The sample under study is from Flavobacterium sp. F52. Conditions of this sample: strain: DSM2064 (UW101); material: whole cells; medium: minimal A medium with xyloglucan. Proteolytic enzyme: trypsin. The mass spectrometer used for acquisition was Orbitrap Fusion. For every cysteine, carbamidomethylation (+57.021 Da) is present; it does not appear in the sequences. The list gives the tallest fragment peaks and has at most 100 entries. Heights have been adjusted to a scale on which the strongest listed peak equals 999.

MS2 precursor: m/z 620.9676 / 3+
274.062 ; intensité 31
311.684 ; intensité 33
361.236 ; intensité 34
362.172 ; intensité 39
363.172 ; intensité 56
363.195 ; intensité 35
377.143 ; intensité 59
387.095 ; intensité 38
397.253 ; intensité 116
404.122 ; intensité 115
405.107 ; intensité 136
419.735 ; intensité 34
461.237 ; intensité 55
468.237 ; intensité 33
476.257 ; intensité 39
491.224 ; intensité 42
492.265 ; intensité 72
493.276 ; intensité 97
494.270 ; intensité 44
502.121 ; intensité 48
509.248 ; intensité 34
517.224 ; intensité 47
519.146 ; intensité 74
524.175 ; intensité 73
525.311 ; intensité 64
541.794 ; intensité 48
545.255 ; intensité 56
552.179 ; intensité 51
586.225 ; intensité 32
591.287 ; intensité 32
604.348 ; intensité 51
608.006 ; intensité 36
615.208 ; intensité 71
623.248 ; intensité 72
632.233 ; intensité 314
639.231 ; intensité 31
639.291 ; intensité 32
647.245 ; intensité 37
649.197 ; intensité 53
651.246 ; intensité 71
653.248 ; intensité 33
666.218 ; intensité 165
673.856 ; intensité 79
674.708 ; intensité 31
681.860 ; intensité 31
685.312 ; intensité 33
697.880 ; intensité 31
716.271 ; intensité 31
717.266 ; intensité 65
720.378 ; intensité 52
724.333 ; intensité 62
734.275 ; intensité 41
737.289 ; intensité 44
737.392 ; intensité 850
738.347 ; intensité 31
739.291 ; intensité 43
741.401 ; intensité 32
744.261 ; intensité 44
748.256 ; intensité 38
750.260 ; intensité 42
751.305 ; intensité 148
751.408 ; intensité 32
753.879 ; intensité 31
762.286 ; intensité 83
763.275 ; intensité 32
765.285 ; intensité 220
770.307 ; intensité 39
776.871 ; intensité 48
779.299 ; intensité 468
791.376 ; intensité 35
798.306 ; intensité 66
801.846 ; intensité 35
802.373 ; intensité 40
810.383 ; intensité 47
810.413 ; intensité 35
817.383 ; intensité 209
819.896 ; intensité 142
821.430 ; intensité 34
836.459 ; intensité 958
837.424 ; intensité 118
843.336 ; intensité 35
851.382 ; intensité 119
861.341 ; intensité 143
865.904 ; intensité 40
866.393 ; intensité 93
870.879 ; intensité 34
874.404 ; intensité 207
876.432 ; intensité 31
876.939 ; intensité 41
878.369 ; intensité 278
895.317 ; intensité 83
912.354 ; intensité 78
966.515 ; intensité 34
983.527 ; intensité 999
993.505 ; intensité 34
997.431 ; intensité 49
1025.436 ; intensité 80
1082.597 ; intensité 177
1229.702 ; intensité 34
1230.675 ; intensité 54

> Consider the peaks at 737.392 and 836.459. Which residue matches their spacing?
The gap is 99.067, which matches valine (V), residue mass 99.068.

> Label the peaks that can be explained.
311.68 [y5²⁺], 362.17 [internal DFV], 387.10 [internal CED-H2O], 397.25 [y3], 404.12 [internal NCE], 405.11 [internal CED], 461.24 [internal VFVD], 476.26 [internal PQHL], 492.27 [y8²⁺], 493.28 [internal FVFV], 519.15 [internal NCED], 525.31 [y4], 541.79 [y9²⁺], 545.26 [y13³⁺], 615.21 [b5-NH3], 632.23 [b5], 737.39 [y6], 751.31 [a6], 779.30 [b6], 817.38 [y13²⁺], 836.46 [y7], 861.34 [b7-NH3], 874.40 [y14²⁺], 878.37 [b7], 983.53 [y8], 1025.44 [b8], 1082.60 [y9]

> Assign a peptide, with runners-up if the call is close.
  INCEDFVFVDPQHLK (0.99)